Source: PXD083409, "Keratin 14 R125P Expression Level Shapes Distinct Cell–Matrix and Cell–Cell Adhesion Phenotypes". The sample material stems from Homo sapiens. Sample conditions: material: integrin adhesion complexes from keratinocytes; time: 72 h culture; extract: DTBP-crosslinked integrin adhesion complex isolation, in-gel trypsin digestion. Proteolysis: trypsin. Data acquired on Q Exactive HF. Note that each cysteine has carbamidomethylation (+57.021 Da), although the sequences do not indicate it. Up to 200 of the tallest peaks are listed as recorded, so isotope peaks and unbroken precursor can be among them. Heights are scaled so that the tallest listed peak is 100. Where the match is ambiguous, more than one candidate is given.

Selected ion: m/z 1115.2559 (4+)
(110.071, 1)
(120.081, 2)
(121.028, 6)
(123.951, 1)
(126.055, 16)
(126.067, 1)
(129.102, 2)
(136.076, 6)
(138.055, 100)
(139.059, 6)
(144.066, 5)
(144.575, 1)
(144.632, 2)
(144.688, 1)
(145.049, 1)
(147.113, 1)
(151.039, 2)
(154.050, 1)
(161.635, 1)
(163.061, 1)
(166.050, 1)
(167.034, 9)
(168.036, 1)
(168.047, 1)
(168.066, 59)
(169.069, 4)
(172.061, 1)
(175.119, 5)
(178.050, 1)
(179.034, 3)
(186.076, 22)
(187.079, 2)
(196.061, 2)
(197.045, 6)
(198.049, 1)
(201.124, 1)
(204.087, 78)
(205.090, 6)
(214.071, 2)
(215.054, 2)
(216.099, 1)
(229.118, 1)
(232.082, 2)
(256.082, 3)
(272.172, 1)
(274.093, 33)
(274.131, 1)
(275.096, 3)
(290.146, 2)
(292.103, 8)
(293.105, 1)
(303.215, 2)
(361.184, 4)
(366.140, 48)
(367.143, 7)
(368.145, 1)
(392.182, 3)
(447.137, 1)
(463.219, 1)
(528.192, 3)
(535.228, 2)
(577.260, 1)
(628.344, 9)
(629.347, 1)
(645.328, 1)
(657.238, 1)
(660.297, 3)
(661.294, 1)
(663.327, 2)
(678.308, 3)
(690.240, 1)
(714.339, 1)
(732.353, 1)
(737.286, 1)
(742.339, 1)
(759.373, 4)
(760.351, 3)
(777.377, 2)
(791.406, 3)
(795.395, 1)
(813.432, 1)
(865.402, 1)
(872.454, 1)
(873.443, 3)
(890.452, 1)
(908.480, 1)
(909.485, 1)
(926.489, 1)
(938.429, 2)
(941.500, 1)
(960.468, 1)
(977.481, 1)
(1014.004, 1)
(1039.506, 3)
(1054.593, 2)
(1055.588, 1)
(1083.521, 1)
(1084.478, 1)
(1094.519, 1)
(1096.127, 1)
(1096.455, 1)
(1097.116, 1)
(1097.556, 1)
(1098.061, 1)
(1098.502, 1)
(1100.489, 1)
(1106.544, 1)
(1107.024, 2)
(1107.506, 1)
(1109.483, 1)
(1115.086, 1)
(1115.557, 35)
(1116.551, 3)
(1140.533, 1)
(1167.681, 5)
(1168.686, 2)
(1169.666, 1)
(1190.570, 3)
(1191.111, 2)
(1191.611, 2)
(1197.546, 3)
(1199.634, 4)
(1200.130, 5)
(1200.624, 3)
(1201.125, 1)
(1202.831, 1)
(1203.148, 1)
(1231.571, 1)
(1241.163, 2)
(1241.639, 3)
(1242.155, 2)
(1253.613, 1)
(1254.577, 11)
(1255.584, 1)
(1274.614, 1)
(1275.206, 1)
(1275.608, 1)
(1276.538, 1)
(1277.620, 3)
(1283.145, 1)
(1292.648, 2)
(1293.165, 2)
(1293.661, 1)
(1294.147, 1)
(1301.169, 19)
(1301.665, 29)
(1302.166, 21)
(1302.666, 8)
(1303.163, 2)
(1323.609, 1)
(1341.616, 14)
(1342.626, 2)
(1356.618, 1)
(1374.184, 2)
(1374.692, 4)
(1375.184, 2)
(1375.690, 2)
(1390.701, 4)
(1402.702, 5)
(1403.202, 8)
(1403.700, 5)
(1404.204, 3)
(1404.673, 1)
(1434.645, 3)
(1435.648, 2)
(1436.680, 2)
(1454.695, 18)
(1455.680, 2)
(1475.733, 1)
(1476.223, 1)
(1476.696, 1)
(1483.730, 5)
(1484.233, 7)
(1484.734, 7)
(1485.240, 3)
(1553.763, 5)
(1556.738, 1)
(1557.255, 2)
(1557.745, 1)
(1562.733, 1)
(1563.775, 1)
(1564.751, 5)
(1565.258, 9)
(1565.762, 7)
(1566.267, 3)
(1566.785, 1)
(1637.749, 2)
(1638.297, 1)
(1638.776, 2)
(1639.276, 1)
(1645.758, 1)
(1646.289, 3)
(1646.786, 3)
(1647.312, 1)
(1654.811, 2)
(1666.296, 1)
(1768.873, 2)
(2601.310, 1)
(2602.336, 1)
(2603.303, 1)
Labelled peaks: 175.119: y_1+ +R | 290.146: y_2+ +D | 535.228: y_4+ +NM | 737.286: y_6+ +SD | 813.432: b_7+ | 1054.593: b_9+ +QL | 1167.681: b_10+ +L | 138.055: oxonium HexNAc fragment | 144.066: oxonium HexNAc fragment | 168.066: oxonium HexNAc-2H2O | 186.076: oxonium HexNAc-H2O | 204.087: oxonium HexNAc | 274.093: oxonium NeuAc-H2O | 292.103: oxonium NeuAc | 366.140: oxonium HexHexNAc | 528.192: oxonium Hex2HexNAc | 657.238: oxonium HexHexNAcNeuAc | 1199.634: Y0++ | 1301.169: Y1++ | 1374.184: Y1+Fuc++ | 1402.702: Y2++ | 1483.730: Y3++ | 1564.751: Y4++ | 1645.758: Y5++ | 2601.310: Y1+ | 201.124: int SI | 139.059: oxonium HexNAc fragment isotope | 169.069: oxonium HexNAc-2H2O isotope | 187.079: oxonium HexNAc-H2O isotope | 205.090: oxonium HexNAc isotope | 275.096: oxonium NeuAc-H2O isotope | 293.105: oxonium NeuAc isotope | 367.143: oxonium HexHexNAc isotope | 368.145: oxonium HexHexNAc 2nd isotope | 1055.588: b_9+ isotope | 1168.686: b_10+ isotope | 1200.130: Y0++ isotope | 1200.624: Y0++ 2nd isotope | 1201.125: Y0++ 3rd isotope | 1301.665: Y1++ isotope | 1302.166: Y1++ 2nd isotope | 1302.666: Y1++ 3rd isotope | 1374.692: Y1+Fuc++ isotope | 1375.184: Y1+Fuc++ 2nd isotope | 1375.690: Y1+Fuc++ 3rd isotope | 1403.202: Y2++ isotope | 1403.700: Y2++ 2nd isotope | 1404.204: Y2++ 3rd isotope | 1484.233: Y3++ isotope | 1484.734: Y3++ 2nd isotope | 1485.240: Y3++ 3rd isotope | 1565.258: Y4++ isotope | 1565.762: Y4++ 2nd isotope | 1566.267: Y4++ 3rd isotope
Peptide: KIESINQQLLPLGN(+2059.73)ISDNMDR
Est. probability: 90%
PTMs: an N-glycan of composition HexNAc4Hex5Fuc1NeuAc1 on N14
Precursor error: +6.1 ppm
Bonds covered: 7 of 20
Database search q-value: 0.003
Taxon: Homo sapiens
Neutral mass: 4456.994 Da
Order not shown by the fragments: K1-Q7, Q8-L9, P11-I15, S16-D17, N18-M19